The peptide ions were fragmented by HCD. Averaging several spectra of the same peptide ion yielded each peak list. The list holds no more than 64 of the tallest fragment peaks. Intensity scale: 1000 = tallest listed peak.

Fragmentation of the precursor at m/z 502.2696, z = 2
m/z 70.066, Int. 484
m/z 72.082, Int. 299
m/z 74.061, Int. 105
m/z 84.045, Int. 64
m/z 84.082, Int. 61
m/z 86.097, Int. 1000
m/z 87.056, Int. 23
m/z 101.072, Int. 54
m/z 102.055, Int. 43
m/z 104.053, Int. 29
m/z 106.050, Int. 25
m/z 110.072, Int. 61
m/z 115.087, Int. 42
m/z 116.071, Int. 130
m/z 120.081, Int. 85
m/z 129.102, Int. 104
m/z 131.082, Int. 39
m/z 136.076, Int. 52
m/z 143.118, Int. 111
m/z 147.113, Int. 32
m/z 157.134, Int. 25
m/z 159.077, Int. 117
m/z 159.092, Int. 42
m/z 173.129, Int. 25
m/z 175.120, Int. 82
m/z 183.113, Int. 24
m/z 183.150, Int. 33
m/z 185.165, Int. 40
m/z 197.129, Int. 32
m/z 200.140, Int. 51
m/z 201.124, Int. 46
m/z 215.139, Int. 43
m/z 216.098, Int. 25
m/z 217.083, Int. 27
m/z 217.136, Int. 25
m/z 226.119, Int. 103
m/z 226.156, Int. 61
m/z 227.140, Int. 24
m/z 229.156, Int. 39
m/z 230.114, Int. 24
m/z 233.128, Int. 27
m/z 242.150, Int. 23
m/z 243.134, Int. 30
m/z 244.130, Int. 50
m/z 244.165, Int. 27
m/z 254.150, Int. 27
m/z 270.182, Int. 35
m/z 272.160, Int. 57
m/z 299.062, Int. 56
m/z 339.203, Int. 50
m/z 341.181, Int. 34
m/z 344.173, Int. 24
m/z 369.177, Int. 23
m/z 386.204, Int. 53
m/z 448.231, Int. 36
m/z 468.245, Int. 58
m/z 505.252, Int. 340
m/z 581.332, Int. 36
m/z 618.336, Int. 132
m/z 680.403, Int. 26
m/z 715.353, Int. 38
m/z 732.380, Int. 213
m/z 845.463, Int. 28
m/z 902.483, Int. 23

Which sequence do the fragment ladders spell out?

From precursor m/z 502.2696 and charge 2+, the neutral mass comes to 1002.525 Da.

From the C-terminus, the y series, with water plus one proton (19.018) as its origin:
y1 175.120: +156.102 = R
y3 448.231: +273.111 = a gap consistent with S + W
y4 505.252: +57.021 = G
y5 618.336: +113.084 = L/I
y6 732.380: +114.044 = N
y7 845.463: +113.083 = L/I
y8 902.483: +57.020 = G
Spacing between the final y ion and MH+: 101.05 = T

From the N-terminus, the b series, with one proton (1.007) as its origin:
b2 159.077: +158.070 = a gap consistent with A + S, or G + T
b3 272.160: +113.083 = L/I
b4 386.204: +114.044 = N

Together the steps give TGLNLG{273.111}R, with each open stretch written as its mass. Read L as L or I.

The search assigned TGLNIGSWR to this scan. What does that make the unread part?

273.111 Da is SW, whose residues add up to 273.111.
Calculated mass 1002.525 Da; observed 1002.525 Da.

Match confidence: 99%
Marked peaks: 86.097 = imm L/I | 505.252 = y4 | 732.380 = y6 | 618.336 = y5 | 159.077 = b2 | 74.061 = a1 | 175.120 = y1 | 272.160 = b3 | 386.204 = b4 | 159.092 = imm W | 131.082 = a2 | 715.353 = y6-NH3 | 448.231 = y3 | 845.463 = y7 | 244.165 = a3 | 254.150 = b3-H2O | 344.173 = y2-NH3 | 369.177 = b4-NH3 | 87.056 = imm N | 902.483 = y8